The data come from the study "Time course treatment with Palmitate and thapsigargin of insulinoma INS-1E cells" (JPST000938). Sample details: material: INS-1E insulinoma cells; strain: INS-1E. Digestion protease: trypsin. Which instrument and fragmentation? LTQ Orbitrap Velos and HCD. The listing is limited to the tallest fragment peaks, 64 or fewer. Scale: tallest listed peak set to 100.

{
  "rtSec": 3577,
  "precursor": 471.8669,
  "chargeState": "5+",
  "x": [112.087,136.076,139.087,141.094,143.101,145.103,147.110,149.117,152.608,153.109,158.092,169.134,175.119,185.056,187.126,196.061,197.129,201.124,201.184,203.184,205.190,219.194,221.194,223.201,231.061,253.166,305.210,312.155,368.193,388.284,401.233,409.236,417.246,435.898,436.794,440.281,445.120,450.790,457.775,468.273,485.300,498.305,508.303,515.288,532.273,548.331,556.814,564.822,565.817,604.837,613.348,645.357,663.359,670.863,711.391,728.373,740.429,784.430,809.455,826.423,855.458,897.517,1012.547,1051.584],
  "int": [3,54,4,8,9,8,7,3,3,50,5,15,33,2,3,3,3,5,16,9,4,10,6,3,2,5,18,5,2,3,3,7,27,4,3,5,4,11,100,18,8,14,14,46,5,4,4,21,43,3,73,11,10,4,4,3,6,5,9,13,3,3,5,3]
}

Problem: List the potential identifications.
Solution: (itraq8)-YK(itraq8)DDPVDLRLDIER [0.99]

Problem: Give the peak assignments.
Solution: 112.087 imm R-NH3 | 136.076 imm Y | 158.092 y1-NH3 | 169.134 internal-PV-CO | 175.119 y1 | 197.129 internal-PV | 231.061 internal-DD | 305.210 whole tag | 312.155 internal-DPV | 401.233 y6++ | 409.236 y10+++ | 417.246 y3 | 440.281 a1 | 450.790 b2++ | 457.775 y7++ | 468.273 b1 | 498.305 internal-DLRL | 508.303 b3++ | 515.288 y8++ | 532.273 y4 | 548.331 internal-K(itraq8)D | 556.814 b4-H2O++ | 564.822 y9++ | 565.817 b4++ | 604.837 y10-NH3++ | 613.348 y10++ | 645.357 y5 | 663.359 internal-K(itraq8)DD | 670.863 y11++ | 728.373 y12++ | 784.430 y6-NH3 | 897.517 y7-NH3 | 1012.547 y8-NH3

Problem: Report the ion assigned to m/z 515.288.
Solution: Ion: y8++. m/z: 515.288. Corresponds to the last 8 residues (DLRLDIER), charge 2+.

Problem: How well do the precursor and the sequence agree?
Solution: Error in ppm: -3.1 (calculated m/z 471.8684).

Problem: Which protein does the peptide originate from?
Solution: Thyroid hormone receptor-associated protein 3 (Thrap3, Q5M7V8, Rattus norvegicus), residues 707 to 720; the same sequence is also encoded elsewhere (other genes: 1).

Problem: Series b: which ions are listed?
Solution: b1, b2, b3 and b4.